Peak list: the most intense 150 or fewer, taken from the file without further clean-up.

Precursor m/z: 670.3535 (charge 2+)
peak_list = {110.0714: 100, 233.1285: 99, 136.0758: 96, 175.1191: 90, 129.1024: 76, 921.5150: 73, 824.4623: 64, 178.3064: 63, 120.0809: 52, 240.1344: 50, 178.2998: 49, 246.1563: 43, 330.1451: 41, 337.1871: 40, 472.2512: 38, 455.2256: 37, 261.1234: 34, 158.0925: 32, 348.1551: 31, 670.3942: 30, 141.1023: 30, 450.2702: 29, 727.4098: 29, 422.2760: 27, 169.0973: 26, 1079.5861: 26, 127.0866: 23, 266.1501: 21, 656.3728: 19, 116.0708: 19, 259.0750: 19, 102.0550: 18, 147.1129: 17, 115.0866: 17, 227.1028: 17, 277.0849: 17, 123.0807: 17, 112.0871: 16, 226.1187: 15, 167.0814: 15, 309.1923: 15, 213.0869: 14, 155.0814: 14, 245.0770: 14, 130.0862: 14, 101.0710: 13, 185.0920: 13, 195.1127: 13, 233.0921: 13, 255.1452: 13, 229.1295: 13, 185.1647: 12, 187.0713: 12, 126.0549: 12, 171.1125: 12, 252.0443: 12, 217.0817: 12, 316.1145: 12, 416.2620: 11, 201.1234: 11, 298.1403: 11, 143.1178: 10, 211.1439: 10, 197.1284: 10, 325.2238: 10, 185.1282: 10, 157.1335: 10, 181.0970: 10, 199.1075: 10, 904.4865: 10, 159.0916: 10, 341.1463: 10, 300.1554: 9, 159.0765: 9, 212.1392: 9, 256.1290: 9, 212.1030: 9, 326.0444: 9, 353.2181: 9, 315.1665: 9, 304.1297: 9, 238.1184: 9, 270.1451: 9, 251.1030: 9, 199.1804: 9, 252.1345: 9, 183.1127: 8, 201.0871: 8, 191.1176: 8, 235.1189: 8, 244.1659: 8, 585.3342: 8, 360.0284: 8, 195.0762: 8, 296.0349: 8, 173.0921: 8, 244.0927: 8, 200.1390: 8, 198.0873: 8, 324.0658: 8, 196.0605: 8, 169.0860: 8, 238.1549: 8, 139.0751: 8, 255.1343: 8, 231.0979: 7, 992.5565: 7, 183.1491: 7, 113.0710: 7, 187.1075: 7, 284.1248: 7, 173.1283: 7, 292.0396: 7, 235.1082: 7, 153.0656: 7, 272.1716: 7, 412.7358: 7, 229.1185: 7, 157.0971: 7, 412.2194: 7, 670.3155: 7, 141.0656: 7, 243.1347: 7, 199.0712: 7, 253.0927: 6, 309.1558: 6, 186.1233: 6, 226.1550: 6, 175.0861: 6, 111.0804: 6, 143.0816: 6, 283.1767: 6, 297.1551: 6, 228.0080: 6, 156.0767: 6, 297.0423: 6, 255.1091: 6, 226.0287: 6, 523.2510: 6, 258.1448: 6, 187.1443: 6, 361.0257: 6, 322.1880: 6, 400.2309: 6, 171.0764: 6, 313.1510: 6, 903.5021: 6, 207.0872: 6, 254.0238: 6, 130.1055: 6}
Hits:
- PYSAPPAALPEAR (0.99)
PTMs: none
Formula: C61H94N16O18
Monoisotopic mass: 1338.6932 Da
Bonds covered: 10 of 12
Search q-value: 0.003
Neutral mass: 1338.692 Da
Fragment annotation: y1 at 175.1191, y2 at 246.1563, y4 at 472.2512, y5 at 585.3342, y6 at 656.3728, y7 at 727.4098, y8 at 824.4623, y8^2 at 412.7358, y9 at 921.5150, y10 at 992.5565, y11 at 1079.5861, b2 at 261.1234, b3 at 348.1551, y1-NH3 at 158.0925, y2-NH3 at 229.1295, y4-NH3 at 455.2256, y9-H2O at 903.5021, y9-NH3 at 904.4865, b3-H2O at 330.1451, a2 at 233.1285, int. SAP-H2O at 238.1184, int. PAA at 240.1344, int. SAP at 256.1290, int. APP at 266.1501, int. PEA at 298.1403, int. APPA at 337.1871, int. PAAL at 353.2181, int. PPAAL at 450.2702, immonium E at 102.0550, immonium R-NH3 at 112.0871, immonium Y at 136.0758

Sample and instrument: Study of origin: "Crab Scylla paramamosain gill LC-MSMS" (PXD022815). Organism: Scylla paramamosain. The protease here was trypsin. Mass spectrometer: Orbitrap Fusion Lumos. Fragmentation method: HCD.